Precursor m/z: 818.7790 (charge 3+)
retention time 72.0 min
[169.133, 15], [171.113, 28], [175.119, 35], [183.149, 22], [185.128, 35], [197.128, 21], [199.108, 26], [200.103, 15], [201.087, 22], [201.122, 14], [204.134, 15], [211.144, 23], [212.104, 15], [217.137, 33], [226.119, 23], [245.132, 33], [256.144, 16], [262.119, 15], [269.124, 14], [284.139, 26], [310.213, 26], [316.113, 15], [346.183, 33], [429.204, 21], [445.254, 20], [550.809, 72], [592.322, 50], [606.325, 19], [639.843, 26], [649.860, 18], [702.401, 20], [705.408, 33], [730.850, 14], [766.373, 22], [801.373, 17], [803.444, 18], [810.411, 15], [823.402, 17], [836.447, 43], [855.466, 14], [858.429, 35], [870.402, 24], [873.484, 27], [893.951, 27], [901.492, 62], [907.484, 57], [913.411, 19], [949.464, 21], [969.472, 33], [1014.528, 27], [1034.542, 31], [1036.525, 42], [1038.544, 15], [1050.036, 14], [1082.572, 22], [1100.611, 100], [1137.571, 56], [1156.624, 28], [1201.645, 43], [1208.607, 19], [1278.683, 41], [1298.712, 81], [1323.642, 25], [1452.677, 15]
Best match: FNKPIVSSPWPTPSLTHLTFGK, probability 0.90
Mods: none; Formula: C117H176N28O30; Calculated monoisotopic mass: 2453.3107 Da; Intensity explained: 27%; Bond coverage: 7 of 21; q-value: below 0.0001; Protein: Uncharacterized protein (Esi_0061_0046, D8LQX8); Location: 1068-1089; Species: Ectocarpus siliculosus; Observed mass: 2453.315 Da; Order not shown by the fragments: F1-N2, K3-S8, P9-W10, P11-T12, P13-L15, H17-F20, G21-K22
Marked peaks: 204.134 y2; 262.119 b2; 310.213 PIV internal; 550.809 y10^2; 592.322 y11-H2O^2; 649.860 y12^2; 702.401 y6; 803.444 y7; 855.466 b8-H2O; 873.484 b8; 1100.611 y10; 1156.624 b10; 1298.712 y12

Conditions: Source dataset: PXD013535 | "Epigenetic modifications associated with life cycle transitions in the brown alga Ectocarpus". The sample was prepared from Ectocarpus siliculosus. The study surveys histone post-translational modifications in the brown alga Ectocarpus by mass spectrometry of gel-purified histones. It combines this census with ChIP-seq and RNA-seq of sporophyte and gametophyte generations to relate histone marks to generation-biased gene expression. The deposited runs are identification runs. Recorded for this sample: strain: Ec32; material: histones from isolated nuclei; extract: acid-extracted histones, SDS-PAGE gel band, protease digest. Enzymatic digestion was performed using trypsin. Acquired on Q Exactive HF-X with HCD.